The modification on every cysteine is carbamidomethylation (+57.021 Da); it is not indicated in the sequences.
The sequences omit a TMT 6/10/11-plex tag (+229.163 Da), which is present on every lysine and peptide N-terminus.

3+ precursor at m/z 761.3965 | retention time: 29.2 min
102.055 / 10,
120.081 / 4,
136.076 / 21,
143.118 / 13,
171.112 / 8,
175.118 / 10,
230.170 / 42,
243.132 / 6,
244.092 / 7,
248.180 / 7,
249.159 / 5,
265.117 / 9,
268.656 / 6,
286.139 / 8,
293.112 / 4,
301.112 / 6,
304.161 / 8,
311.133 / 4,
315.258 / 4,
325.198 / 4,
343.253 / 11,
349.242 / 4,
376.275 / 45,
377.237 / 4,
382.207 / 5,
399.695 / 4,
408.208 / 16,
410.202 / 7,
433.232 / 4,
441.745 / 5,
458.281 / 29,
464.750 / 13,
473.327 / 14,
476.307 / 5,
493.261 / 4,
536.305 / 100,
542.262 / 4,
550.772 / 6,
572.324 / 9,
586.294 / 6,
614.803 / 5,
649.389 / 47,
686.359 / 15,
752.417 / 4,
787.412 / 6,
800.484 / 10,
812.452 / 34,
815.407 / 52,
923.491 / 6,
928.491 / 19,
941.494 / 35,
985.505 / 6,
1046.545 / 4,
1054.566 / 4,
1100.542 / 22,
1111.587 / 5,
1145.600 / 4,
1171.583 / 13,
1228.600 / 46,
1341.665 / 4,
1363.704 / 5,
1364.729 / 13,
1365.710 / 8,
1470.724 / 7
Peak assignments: 376.28 = y1, 536.31 = y2, 268.66 = y2^2, 649.39 = y3, 325.20 = y3^2, 812.45 = y4, 941.49 = y5, 343.25 = b1, 458.28 = b2, 572.32 = b3, 686.36 = b4, 815.41 = b5, 928.49 = b6, 985.51 = b7, 1100.54 = b8, 1171.58 = b9, 1228.60 = b10, 1470.72 = b12, 923.49 = y5-H2O, 315.26 = a1, 787.41 = a5, 143.12 = internal-LG-CO, 171.11 = internal-LG, 243.13 = internal-EL, 244.09 = internal-NE, 265.12 = internal-EY-CO, 286.14 = internal-LGD, 293.11 = internal-EY, 301.11 = internal-GDAG, 102.06 = imm(E), 136.08 = imm(Y), 230.17 = cleaved tag
What it could be:
  LN(deam)NNELGDAGIEYLCK (very strong)
Elemental formula: C93[13C]8H162N22[15N]2O33S | Calculated monoisotopic mass: 2281.1666 Da | Precursor mass error: +0.5 ppm | Bonds covered: 15 of 15 | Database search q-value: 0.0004

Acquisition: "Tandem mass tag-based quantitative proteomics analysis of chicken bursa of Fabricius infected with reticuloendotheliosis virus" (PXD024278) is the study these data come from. Source organism: Gallus gallus. Recorded for this sample: strain: specific-pathogen-free chicken; material: bursa of Fabricius; fraction: 8. Cleaved with trypsin. Mass spectrometer Q Exactive Plus, fragmentation HCD.